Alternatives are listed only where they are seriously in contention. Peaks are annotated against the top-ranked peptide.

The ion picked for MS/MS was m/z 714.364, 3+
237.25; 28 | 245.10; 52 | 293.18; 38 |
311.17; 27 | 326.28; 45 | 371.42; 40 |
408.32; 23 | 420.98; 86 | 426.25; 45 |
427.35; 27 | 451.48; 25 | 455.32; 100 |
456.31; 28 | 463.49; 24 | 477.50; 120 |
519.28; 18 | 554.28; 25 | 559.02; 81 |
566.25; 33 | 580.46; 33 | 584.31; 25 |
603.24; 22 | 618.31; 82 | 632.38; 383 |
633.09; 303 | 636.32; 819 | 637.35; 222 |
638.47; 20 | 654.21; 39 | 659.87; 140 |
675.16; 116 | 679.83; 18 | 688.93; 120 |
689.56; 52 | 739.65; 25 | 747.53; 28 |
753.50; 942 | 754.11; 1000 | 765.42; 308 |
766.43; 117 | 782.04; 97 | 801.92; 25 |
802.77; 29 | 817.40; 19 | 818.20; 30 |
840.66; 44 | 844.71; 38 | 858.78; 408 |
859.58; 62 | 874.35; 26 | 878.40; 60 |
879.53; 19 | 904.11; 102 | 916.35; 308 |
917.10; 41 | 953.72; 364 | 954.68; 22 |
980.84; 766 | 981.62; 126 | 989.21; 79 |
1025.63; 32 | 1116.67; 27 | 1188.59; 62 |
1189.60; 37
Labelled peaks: y2 (311.17) | y3 (426.25) | y5 (636.32) | y6 (765.42) | y7 (878.40) | y8 (1025.63) | y9 (1188.59) | b4^2+ (371.42) | b5 (840.66) | b5^2+ (420.98) | b6 (953.72) | b6^2+ (477.50) | b7 (1116.67) | b7^2+ (559.02) | b8^2+ (632.38) | b9^2+ (688.93) | b10^2+ (753.50) | b11^2+ (801.92) | b12^2+ (858.78) | b13^2+ (916.35) | b14^2+ (980.84) | y2-H2O (293.18) | y5-H2O (618.31) | y5 iso1 (637.35) | y6 iso1 (766.43) | y7 iso1 (879.53) | b6 iso1 (954.68) | y9 iso1 (1189.60)
Suggested sequence: [iTRAQ8plex]-HGLEVIYM[Oxidation]IEPIDEY (confidence 0.99)
Cleavages seen: 11 of 14; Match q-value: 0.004; Neutral mass: 2140.070 Da; Cleavage: one end was not made by the enzyme; Order taken from the database: H1-E4

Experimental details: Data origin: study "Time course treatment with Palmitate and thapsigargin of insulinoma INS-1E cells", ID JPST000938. The sample is from Rattus rattus. Digestion protease: trypsin. Fragmentation by CID; spectra measured on LTQ Orbitrap Velos. Fragment masses are of low resolution, good to about 0.5 m/z.